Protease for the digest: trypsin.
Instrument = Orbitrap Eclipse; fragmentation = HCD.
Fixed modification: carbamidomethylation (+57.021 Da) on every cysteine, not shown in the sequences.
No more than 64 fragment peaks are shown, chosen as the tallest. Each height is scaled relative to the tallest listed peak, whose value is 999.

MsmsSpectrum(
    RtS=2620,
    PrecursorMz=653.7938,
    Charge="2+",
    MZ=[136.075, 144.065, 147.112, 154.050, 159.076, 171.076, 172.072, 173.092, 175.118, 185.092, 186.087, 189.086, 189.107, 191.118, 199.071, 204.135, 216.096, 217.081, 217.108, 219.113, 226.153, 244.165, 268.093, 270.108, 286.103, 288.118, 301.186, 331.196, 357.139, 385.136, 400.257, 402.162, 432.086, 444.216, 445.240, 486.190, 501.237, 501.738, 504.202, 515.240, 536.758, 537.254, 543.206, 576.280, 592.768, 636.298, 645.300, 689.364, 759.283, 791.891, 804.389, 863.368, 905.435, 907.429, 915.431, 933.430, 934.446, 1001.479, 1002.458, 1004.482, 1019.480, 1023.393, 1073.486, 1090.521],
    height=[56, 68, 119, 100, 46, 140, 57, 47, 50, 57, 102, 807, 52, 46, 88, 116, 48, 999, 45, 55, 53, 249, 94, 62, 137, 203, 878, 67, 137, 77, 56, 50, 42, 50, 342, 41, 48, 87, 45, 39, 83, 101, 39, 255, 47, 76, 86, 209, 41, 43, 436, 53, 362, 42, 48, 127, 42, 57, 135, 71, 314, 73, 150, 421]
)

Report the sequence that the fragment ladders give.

A precursor at m/z 653.7938 with charge 2+ means a neutral mass of 1305.573 Da.

The y ions, taken from the C-terminus, build up from water plus a proton (19.018):
y1 147.112: +128.094 = K
y2 244.165: +97.053 = P
y3 331.196: +87.031 = S
y? 445.240: +114.044 = a gap consistent with N, or G + G
y? 576.280: +131.040 = M
y? 689.364: +113.084 = L/I
y? 804.389: +115.025 = D
y? 905.435: +101.046 = T
y? 1019.480: +114.045 = N
y? 1090.521: +71.041 = A
The last y ion falls 216.06 short of MH+, which corresponds to a gap that fits D + T, or E + S (order open)

b ions, from the N-terminus, starting at a proton (1.007):
b2 217.081: +216.074 = a gap that fits D + T, or E + S (order open)
b3 288.118: +71.037 = A
b4 402.162: +114.044 = N

Sequence with mass gaps: <216.074>ANTDLM<114.044>SPK. Leu and Ile weigh the same, so both are written L.

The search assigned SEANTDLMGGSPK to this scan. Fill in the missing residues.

SE accounts for the 216.074 gap (calc. 216.075).
GG accounts for the 114.044 gap (calc. 114.043).
Its calculated mass is 1305.587 Da, and the precursor gives 1305.573.

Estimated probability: 90%
Ions assigned:
| m/z | ion |
|---|---|
| 147.112 | y1+ |
| 185.092 | internal SP |
| 186.087 | internal AN |
| 189.086 | a2+ |
| 199.071 | b2-H2O+ |
| 216.096 | internal NT |
| 217.081 | b2+ |
| 226.153 | y2-H2O+ |
| 244.165 | y2+ |
| 270.108 | b3-H2O+ |
| 288.118 | b3+ |
| 331.196 | y3+ |
| 385.136 | b4-NH3+ |
| 402.162 | b4+ |
| 444.216 | y9-H2O++ |
| 445.240 | y5+ |
| 501.237 | y10-H2O++ |
| 536.758 | y11-H2O++ |
| 537.254 | y11-NH3++ |
| 576.280 | y6+ |
| 689.364 | y7+ |
| 804.389 | y8+ |
| 905.435 | y9+ |
| 1002.458 | y10-NH3+ |
| 1019.480 | y10+ |
| 1073.486 | y11-NH3+ |
| 1090.521 | y11+ |